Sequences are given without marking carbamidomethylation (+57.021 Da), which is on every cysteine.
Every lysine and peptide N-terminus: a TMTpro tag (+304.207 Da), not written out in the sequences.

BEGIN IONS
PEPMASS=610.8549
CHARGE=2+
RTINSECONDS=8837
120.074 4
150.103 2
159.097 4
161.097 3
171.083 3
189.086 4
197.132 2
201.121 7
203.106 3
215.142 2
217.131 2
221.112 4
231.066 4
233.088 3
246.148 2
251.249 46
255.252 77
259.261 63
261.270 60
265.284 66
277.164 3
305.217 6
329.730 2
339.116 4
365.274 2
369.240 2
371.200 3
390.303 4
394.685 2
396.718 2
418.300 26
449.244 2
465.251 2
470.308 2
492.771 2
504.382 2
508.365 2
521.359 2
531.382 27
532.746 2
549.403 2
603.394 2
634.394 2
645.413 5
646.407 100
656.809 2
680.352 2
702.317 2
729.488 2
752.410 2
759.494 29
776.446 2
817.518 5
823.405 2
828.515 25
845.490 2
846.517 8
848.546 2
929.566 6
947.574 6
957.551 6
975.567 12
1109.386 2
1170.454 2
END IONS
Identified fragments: 246.148 -> y2 +LN; 418.300 -> b1 +L; 531.382 -> b2 +L; 646.407 -> b3 +D; 759.494 -> b4 +I; 846.517 -> b5 +S; 975.567 -> b6 +E; 828.515 -> b5-H2O; 957.551 -> b6-H2O; 390.303 -> a1; 947.574 -> a6
What it could be: {"LLDISELN": 0.98}
PTMs: only the fixed ones; Chemical formula: C48[13C]7H94N10[15N]2O18; Theoretical neutral mass: 1219.6985 Da; Measured neutral mass: 1219.695 Da

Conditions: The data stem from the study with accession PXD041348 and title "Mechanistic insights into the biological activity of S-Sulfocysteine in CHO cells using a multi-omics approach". Material from Cricetulus griseus was analysed. Sample conditions: run type: fraction series; strain: CHO-K1 GS; material: cells; extract: tryptic peptides, high pH reversed-phase fraction; fraction: fraction 2. Protease used: trypsin. For these measurements the instrument was timsTOF Pro.